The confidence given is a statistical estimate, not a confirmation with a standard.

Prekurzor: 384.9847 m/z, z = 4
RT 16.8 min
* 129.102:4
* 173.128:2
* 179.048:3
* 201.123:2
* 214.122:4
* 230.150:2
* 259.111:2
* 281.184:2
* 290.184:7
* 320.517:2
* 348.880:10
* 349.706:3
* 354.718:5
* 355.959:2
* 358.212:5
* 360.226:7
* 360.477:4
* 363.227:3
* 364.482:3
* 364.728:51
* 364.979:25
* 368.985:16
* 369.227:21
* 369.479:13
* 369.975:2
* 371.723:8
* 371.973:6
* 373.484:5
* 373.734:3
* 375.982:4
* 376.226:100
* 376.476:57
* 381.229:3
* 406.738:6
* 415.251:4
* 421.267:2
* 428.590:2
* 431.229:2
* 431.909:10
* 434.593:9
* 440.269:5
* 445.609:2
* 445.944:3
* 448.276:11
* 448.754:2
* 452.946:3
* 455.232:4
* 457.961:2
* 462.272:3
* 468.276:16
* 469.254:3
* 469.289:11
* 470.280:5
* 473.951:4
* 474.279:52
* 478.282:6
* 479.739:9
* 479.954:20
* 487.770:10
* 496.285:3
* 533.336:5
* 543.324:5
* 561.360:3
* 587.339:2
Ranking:
1) KM(+15.99)PVKTKFLTKTV [90%]
PTMs: oxidation on M2
Calculated mass: 1535.9109 Da
Precursor error: -0.8 ppm
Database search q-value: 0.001
Protein match: Large ribosomal subunit protein uL16c (rpl16, P05726)
Species: Chlamydomonas reinhardtii
Stretches of unproven order: P3-V4, T6-K7, T10-K11
Fragment ions:
- y4+, 448.276
- y5+, 561.360
- y5++, 281.184
- y6++, 354.718
- y8++, 469.289
- y9++, 533.336
- y11+++, 421.267
- y12+++, 470.280
- b7++, 415.251
- b11+++, 440.269
- b12+++, 473.951
- y2-H2O+, 201.123
- b2-NH3+, 259.111
- b4-NH3+, 455.232
- b7-NH3++, 406.738
- b10-NH3++, 587.339
- precursor-CH4SO++++, 368.985

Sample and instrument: organism=Chlamydomonas reinhardtii. Sample details: run type: fraction series; strain: UTEX 90; material: whole-cell native extract; treatment: DSSO crosslinking (0.5 mM, 1 hour); extract: size exclusion chromatography fraction of native extract; fraction: SEC fraction 6. For digestion, chymotrypsin was used. Acquisition details: instrument Orbitrap Fusion Lumos, fragmentation CID.